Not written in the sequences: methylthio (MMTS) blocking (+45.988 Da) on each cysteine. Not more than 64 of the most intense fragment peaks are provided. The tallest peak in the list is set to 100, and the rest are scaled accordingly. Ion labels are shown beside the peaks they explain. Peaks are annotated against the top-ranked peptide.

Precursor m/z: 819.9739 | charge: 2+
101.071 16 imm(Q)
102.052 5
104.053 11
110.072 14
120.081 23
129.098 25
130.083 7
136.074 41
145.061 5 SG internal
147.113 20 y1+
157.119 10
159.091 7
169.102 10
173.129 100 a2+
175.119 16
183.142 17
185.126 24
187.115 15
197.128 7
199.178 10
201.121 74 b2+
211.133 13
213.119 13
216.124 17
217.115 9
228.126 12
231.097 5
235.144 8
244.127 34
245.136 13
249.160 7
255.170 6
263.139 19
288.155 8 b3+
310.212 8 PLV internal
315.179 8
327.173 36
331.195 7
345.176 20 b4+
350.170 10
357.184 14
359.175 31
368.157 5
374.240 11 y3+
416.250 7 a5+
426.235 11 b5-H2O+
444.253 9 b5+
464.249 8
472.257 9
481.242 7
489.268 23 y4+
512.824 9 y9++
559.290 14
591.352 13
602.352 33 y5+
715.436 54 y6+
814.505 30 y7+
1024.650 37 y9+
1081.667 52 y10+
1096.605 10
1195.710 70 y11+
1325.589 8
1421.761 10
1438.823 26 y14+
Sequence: TVSGVNGPLVILDQVK
Conf.: 99%
Could also be: none in contention
Mods: none
Theoretical neutral mass: 1637.9352 Da
Precursor error: -1.2 ppm
Cleavages seen: 12 of 15
Measured neutral mass: 1637.933 Da
Residues whose order the peaks leave open: T1-V2, P8-L9, Q14-V15

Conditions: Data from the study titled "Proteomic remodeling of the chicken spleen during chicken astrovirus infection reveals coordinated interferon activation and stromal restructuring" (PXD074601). The sample material stems from Gallus gallus. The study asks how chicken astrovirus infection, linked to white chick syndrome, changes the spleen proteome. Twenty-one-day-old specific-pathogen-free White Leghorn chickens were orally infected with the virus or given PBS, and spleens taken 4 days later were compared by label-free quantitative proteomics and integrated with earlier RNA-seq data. The sample: strain: specific-pathogen-free White Leghorn; material: spleen; time: 4 days post-infection. enzyme=trypsin. MS used: Q Exactive.